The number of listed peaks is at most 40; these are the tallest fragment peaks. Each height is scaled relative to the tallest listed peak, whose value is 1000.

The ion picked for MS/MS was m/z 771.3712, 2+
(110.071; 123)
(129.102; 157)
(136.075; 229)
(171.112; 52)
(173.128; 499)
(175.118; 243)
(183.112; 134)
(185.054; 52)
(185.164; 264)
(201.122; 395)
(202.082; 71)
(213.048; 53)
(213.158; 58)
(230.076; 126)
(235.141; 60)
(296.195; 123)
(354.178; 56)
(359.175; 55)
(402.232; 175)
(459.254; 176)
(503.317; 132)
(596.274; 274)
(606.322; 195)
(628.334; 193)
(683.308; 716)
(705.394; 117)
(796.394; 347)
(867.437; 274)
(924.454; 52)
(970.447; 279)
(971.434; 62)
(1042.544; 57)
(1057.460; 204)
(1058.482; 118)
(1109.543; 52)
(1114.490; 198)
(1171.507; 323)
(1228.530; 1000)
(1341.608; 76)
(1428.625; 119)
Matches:
  ISIGGGSCAISGGYGSR, very strong, 99%
Backbone bonds with an ion: 11 of 16 | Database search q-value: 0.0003 | Precursor neutral mass: 1540.728 Da
Peak annotations:
* 136.075 = imm(Y)
* 171.112 = internal IG
* 173.128 = a2
* 175.118 = y1
* 183.112 = b2-H2O
* 201.122 = b2
* 202.082 = internal GGS
* 296.195 = b3-H2O
* 596.274 = y6
* 683.308 = y7
* 796.394 = y8
* 867.437 = y9
* 970.447 = y10
* 1057.460 = y11
* 1114.490 = y12
* 1171.507 = y13
* 1228.530 = y14
* 1341.608 = y15

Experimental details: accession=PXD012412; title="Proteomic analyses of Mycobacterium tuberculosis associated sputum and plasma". Species in the dataset: Mycobacterium tuberculosis and Homo sapiens. Conditions of this sample: extract: FASP tryptic digest. Digest: trypsin. Fragment spectra were generated by HCD and measured on Q Exactive.